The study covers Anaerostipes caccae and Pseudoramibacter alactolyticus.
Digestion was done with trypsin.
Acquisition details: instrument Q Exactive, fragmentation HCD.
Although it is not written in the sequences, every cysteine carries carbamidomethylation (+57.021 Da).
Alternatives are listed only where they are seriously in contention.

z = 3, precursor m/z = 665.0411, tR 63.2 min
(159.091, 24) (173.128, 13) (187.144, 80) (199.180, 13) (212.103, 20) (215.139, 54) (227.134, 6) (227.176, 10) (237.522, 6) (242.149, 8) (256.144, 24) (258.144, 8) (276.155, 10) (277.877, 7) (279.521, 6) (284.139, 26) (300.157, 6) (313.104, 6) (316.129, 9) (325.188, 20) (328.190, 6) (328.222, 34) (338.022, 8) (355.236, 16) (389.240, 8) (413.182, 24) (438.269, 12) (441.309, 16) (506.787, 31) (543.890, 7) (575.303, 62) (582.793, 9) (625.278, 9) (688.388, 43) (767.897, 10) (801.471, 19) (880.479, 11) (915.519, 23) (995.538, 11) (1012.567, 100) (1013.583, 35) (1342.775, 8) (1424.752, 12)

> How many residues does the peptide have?
It has 17 residues.

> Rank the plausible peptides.
TILIQPWEPNLLGEIEK, probability 0.99

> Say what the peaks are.
y2 +EK (276.155), y3 +I (389.240), y5 +GE (575.303), y6 +L (688.388), y7 +L (801.471), y8 +N (915.519), y9 +P (1012.567), y9²⁺ (506.787), y12 +PWE (1424.752), b2 +TI (215.139), b3 +L (328.222), b4 +I (441.309), y2-H2O (258.144), y9-NH3 (995.538), y13-H2O²⁺ (767.897), a2 (187.144), internal-IL-CO (199.180), internal-PN (212.103), internal-IL (227.176), internal-IQ (242.149), internal-PW-CO (256.144), internal-PW (284.139), internal-LGE (300.157), internal-WE (316.129), internal-PNL (325.188), internal-LIQ (355.236), internal-PWE (413.182), internal-PNLL (438.269), imm W (159.091)

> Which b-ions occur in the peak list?
b2, b3 and b4.